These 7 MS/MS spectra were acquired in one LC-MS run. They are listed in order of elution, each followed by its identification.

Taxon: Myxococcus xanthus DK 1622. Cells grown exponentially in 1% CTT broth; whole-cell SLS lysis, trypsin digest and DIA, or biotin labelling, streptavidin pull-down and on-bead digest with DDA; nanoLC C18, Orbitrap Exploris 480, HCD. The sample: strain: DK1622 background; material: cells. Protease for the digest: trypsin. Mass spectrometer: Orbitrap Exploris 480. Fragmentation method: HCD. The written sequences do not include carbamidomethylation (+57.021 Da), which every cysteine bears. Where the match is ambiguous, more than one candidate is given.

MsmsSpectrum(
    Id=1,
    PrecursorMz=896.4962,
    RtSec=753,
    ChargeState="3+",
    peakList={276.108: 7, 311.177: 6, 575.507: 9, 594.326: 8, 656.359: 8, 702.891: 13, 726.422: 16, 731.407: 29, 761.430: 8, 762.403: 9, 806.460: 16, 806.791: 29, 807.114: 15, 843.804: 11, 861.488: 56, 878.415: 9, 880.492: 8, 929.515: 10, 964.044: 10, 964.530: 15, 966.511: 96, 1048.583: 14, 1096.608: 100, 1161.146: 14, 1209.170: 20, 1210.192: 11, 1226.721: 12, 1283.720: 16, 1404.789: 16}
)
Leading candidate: AAQPKPPAPAPEKPAAAKPAAAPAQAGGR
Posterior probability: 0.90
Molecular formula: C119H195N37O34
Calculated mass: 2686.4667 Da
Explained intensity: 61%
Organism: Myxococcus xanthus
Matched peaks: int PEKPAA = 594.326, y7 = 656.359, y16^2 = 702.891, b8 = 761.430, b18^2 = 861.488, b10 = 929.515, y21^2 = 964.044, y11 = 966.511, y24^2 = 1096.608, y26^2 = 1209.170, b13 = 1283.720, y16 = 1404.789

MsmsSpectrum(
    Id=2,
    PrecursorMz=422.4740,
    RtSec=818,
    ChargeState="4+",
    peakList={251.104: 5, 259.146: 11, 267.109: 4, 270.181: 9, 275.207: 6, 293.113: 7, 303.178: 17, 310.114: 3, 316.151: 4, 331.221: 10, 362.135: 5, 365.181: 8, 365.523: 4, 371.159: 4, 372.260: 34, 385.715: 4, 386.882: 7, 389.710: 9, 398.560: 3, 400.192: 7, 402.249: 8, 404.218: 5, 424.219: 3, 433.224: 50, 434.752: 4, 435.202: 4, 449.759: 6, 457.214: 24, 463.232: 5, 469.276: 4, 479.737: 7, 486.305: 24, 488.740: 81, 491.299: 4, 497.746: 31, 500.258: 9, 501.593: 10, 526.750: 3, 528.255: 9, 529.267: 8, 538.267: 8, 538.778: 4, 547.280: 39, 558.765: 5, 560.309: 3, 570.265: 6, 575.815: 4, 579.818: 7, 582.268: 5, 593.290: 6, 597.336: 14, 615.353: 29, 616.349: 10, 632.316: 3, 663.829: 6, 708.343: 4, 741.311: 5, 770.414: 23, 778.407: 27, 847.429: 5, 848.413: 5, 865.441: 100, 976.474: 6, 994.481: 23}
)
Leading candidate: RGADGAPYKPGDVVAGR at M+1
Posterior probability: 0.99
Molecular formula: C72H116N24O23
Calculated mass: 1684.8645 Da
Explained intensity: 17%
Organism: Myxococcus xanthus
Matched peaks: y3 = 303.178, y8^2 = 385.715, y11^3 = 386.882, b4 = 400.192, y4 = 402.249, y9^2 = 449.759, b5 = 457.214, a6 = 500.258, b6 = 528.255, y11^2 = 579.818, b12^2 = 593.290, y6 = 616.349, y8 = 770.414

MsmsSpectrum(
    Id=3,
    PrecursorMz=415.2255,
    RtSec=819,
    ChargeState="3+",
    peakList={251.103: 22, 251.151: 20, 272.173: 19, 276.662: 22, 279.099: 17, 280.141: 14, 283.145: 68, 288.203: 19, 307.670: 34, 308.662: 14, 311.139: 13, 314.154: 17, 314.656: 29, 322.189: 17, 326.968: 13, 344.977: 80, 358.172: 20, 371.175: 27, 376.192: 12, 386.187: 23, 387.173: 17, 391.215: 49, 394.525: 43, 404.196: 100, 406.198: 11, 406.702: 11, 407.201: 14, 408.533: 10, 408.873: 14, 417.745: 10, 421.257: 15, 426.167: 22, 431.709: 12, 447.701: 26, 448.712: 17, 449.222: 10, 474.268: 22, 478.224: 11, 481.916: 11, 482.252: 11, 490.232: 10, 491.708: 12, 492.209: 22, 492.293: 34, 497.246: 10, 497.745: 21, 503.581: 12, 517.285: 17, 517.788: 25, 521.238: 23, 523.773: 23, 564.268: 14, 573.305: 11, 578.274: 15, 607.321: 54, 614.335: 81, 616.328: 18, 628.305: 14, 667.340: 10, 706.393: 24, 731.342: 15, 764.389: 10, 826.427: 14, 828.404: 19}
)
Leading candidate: AHAEKVDAVFR at M+1
Posterior probability: 0.90
Molecular formula: C55H87N17O16
Calculated mass: 1241.6517 Da
Explained intensity: 18%
Organism: Myxococcus xanthus
Matched peaks: b3 = 280.141, y2 = 322.189, b7^2 = 376.192, y10^3 = 391.215, y7^2 = 417.745, y3 = 421.257, y4 = 492.293, y9^2 = 517.788, y5 = 607.321, y6 = 706.393

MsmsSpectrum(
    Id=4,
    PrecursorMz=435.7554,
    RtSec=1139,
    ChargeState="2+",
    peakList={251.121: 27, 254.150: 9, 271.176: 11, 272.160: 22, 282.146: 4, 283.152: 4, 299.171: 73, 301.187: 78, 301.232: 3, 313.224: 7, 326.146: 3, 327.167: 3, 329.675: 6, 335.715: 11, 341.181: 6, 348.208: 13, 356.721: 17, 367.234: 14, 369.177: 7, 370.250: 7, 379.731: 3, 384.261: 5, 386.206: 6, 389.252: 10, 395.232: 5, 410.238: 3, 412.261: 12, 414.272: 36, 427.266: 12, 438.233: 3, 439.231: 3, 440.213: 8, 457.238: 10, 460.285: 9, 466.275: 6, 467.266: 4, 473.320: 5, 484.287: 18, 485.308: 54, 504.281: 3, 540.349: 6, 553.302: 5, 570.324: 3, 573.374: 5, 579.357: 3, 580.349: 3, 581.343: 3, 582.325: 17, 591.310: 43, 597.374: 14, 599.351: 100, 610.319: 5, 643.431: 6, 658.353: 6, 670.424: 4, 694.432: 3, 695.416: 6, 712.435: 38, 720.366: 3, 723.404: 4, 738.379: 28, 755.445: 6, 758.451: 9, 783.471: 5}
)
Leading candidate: SALNALKGP
Posterior probability: 0.99
Molecular formula: C38H67N11O12
Calculated mass: 869.4971 Da
Explained intensity: 61%
Organism: Myxococcus xanthus
Matched peaks: b3-H2O = 254.150, b3 = 272.160, int ALN = 299.171, y3 = 301.187, int ALK = 313.224, y7-NH3^2 = 348.208, y7^2 = 356.721, b4-NH3 = 369.177, b4 = 386.206, y4 = 414.272, int NALK = 427.266, b5-H2O = 439.231, b5-NH3 = 440.213, b5 = 457.238, y5 = 485.308, b6-NH3 = 553.302, b6 = 570.324, y6-NH3 = 582.325, y6 = 599.351, y7 = 712.435, b8 = 755.445, y8 = 783.471

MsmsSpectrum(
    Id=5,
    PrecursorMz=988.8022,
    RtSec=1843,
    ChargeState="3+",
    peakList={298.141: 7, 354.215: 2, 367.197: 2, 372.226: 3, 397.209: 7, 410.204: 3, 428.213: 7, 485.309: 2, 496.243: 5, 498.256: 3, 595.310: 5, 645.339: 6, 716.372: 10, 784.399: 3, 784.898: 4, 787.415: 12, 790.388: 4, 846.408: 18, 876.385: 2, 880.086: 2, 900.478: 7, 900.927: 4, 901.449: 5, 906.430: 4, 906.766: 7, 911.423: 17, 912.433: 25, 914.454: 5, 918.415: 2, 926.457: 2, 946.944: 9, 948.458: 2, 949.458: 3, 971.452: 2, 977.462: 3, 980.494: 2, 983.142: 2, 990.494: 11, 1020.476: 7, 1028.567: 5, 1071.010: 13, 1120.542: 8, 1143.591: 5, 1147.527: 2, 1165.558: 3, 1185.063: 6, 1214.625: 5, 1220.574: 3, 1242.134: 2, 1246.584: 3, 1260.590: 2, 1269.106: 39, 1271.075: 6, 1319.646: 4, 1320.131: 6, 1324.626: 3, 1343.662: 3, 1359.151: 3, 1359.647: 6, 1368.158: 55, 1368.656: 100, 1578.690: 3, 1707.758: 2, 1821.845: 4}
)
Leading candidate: TQPTPAEVTFAPSGNTEADQLAACLQPK + a sodium ion in place of a proton (+21.982 Da) (site open)
Posterior probability: 0.90
Organism: Myxococcus xanthus
Matched peaks: int PAE = 298.141, y3-H2O = 354.215, int PTPA = 367.197, y3 = 372.226, int PAEV = 397.209, b4-H2O = 410.204, b4 = 428.213, y4 = 485.309, int PTPAE = 496.243, int PAEVT = 498.256, int PTPAEV = 595.310, y5 = 645.339, y6 = 716.372, y7 = 787.415, y25^3 = 880.086, y17^2 = 911.423, y18^2 = 946.944, precursor-NH3^3 = 983.142, y19^2 = 1020.476, y9 = 1028.567, y20^2 = 1071.010, y21^2 = 1120.542, y10 = 1143.591, y22^2 = 1185.063, y11 = 1214.625, y23^2 = 1220.574, y24-NH3^2 = 1260.590, y24^2 = 1269.106, y25^2 = 1319.646, y26-H2O^2 = 1359.151, y26-NH3^2 = 1359.647, y26^2 = 1368.158, y26^2+i = 1368.656, y16-NH3 = 1707.758, b18 = 1821.845

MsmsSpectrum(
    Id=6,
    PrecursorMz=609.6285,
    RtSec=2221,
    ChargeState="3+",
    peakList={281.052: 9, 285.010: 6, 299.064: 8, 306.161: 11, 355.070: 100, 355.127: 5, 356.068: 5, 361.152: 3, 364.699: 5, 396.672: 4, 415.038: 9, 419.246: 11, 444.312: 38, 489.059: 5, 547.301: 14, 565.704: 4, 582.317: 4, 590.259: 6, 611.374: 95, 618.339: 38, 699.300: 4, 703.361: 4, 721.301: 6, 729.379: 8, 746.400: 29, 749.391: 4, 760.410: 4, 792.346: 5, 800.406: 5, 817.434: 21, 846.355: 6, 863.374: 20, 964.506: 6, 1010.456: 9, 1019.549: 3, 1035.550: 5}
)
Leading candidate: FN(+0.98)AQQMAAFAQAQLMR
Posterior probability: 0.85
Other candidates: FNAQ(+0.98)QMAAFAQAQLMR (0.05); FNAQQ(+0.98)MAAFAQAQLMR (0.05)
These differ only in where the modification sits.
Molecular formula: C79H123N23O23S2
Calculated mass: 1825.8604 Da
Explained intensity: 38%
Organism: Myxococcus xanthus
Matched peaks, taking the likeliest candidate: y2 = 306.161, y3 = 419.246, y4 = 547.301, b5 = 590.259, y5 = 618.339, b6 = 721.301, y6-NH3 = 729.379, y6 = 746.400, b7 = 792.346, y7-NH3 = 800.406, y7 = 817.434, b8-NH3 = 846.355, b8 = 863.374, y8 = 964.506, b9 = 1010.456, y9 = 1035.550

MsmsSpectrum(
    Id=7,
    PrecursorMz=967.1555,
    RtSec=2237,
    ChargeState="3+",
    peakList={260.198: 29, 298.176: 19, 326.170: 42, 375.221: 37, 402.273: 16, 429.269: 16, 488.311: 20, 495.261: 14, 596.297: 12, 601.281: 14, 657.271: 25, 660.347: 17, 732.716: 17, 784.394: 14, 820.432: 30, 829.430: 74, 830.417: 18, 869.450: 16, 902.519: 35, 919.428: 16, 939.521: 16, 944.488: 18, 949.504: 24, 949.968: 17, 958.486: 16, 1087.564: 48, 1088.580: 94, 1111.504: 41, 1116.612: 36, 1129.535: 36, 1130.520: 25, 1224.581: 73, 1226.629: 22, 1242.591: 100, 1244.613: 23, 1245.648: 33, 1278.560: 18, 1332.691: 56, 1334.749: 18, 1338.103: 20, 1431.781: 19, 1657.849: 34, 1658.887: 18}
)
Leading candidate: IEGVDHEFTTIPEVSEDVTDVVLN(+0.98)LK
Posterior probability: 0.90
Molecular formula: C128H203N29O47
Calculated mass: 2898.4386 Da
Explained intensity: 57%
Organism: Myxococcus xanthus
Matched peaks: y2 = 260.198, int PEV = 326.170, y3 = 375.221, y4 = 488.311, int PEVSED = 657.271, b14^2 = 784.394, y15-H2O^2 = 820.432, y15^2 = 829.430, y8 = 902.519, b10-H2O = 1111.504, y10 = 1116.612, b10 = 1129.535, b11-H2O = 1224.581, b11 = 1242.591, y11 = 1245.648, y12 = 1332.691, y13 = 1431.781, y15 = 1657.849